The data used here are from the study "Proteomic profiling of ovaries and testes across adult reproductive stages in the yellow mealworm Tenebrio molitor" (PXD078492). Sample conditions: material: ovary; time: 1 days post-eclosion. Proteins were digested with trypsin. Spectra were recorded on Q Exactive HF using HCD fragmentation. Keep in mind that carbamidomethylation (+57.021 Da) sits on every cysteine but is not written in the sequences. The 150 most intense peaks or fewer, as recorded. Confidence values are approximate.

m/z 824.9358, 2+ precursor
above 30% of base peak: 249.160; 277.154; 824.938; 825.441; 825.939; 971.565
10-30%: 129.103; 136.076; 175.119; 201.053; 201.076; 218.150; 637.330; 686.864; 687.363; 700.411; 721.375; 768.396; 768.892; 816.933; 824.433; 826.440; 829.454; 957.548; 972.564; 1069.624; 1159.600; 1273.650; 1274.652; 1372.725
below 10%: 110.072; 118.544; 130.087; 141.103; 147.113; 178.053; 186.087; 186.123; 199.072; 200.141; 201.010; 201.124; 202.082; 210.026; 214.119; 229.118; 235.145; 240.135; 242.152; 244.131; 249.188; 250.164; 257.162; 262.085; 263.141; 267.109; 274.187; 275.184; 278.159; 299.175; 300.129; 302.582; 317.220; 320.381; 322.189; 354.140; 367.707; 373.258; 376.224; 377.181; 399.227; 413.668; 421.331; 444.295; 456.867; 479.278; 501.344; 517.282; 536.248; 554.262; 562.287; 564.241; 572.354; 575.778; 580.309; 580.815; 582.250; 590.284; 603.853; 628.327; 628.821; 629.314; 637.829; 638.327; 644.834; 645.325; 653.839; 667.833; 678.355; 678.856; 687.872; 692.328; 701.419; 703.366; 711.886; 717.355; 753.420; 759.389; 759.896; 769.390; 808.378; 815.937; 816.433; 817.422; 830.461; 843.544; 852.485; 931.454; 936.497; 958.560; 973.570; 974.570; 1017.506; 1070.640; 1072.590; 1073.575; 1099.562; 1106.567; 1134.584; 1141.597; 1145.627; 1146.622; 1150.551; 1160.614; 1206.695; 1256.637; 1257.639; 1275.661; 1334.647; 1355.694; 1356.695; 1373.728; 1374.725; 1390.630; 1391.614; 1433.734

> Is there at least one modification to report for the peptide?
No modification to report.

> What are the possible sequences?
1) IYVNSDKEQQAVVR (high, 99%)

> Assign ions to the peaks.
136.076: Imm-Y; 175.119: y1; 186.123: internal-VN-CO; 202.082: internal-NS; 214.119: internal-VN; 235.145: internal-YV-CO; 244.131: internal-DK; 249.160: a2; 250.164: a2 13C; 257.162: y2-NH3; 263.141: internal-YV; 274.187: y2; 277.154: b2; 278.159: b2 13C; 373.258: y3; 376.224: b3; 377.181: internal-YVN; 444.295: y4; 479.278: y8^2+; 572.354: y5; 580.309: y10^2+; 580.815: y10^2+ 13C; 628.327: y11-H2O^2+; 628.821: y11-NH3^2+; 637.330: y11^2+; 637.829: y11^2+ 13C; 638.327: y11^2+ 13C2; 678.355: y12-NH3^2+; 678.856: y12-NH3^2+ 13C; 686.864: y12^2+; 687.363: y12^2+ 13C; 692.328: b6; 700.411: y6; 701.419: y6 13C; 759.389: y13-H2O^2+; 759.896: y13-H2O^2+ 13C; 768.396: y13^2+; 768.892: y13^2+ 13C; 769.390: y13^2+ 13C2; 815.937: precursor-H2O^2+; 816.433: precursor-NH3^2+; 824.938: precursor^2+; 825.441: precursor^2+ 13C; 825.939: precursor^2+ 13C2; 826.440: precursor^2+ 13C3; 829.454: y7; 830.461: y7 13C; 931.454: b8-H2O; 957.548: y8; 958.560: y8 13C; 1141.597: y10-H2O; 1159.600: y10; 1256.637: y11-NH3; 1257.639: y11-NH3 13C; 1273.650: y11; 1274.652: y11 13C; 1275.661: y11 13C2; 1355.694: y12-NH3; 1356.695: y12-NH3 13C; 1372.725: y12; 1373.728: y12 13C; 1374.725: y12 13C2

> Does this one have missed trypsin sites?
Yes, 1: after K7.

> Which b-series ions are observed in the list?
b2, b3 and b6.